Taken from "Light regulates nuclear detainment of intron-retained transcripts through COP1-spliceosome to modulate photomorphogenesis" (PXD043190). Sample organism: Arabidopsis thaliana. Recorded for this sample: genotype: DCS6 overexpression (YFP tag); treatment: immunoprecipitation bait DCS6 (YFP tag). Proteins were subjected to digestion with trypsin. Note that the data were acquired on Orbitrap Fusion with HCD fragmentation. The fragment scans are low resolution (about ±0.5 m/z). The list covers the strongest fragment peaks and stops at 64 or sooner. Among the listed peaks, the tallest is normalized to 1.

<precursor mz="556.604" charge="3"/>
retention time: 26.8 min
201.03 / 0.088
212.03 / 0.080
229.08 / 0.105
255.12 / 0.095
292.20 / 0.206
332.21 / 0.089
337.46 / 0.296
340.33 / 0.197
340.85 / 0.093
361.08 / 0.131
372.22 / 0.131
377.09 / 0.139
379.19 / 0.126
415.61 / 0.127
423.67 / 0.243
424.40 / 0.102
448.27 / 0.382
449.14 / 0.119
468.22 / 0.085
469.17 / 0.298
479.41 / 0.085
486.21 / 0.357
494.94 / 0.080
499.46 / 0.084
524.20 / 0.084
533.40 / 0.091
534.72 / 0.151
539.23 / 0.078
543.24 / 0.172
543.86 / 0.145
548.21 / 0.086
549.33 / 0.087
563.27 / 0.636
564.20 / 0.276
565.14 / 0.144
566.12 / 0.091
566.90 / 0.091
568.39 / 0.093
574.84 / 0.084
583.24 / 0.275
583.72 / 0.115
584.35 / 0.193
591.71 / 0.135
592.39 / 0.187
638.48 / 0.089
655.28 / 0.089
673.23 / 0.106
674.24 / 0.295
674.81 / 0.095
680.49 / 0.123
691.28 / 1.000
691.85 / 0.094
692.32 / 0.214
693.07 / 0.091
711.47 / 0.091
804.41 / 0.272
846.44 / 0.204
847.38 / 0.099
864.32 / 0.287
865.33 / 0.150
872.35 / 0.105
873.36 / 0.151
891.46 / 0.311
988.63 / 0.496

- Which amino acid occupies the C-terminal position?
  Arginine, symbol R.

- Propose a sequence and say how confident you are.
  NNKEPPPSIQDASDR
How sure: firm, 99%

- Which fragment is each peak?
  212.03  b2-NH3
229.08  b2
292.20  b5++
340.85  b6++
377.09  y3
448.27  y4
449.14  y4 M+1
468.22  b4-H2O
486.21  b4
494.94  y9++
543.24  y10++
563.27  y5
564.20  y5 M+1
583.24  b5
691.28  y6
804.41  y7
846.44  b8-H2O
847.38  b8-H2O M+1
891.46  y8
988.63  y9

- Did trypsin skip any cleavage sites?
  Yes, 1: after K3.

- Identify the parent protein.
  Vacuolar protein sorting-associated protein 60.2 (VPS60-2, Q9FMC5), residues 9 to 23; the same sequence is also encoded elsewhere (other genes: 2).

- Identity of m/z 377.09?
  m/z 377.09 corresponds to y3, i.e. the last 3 residues (SDR), charge 1+.

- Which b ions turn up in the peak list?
  b2, b4, b5 and b6.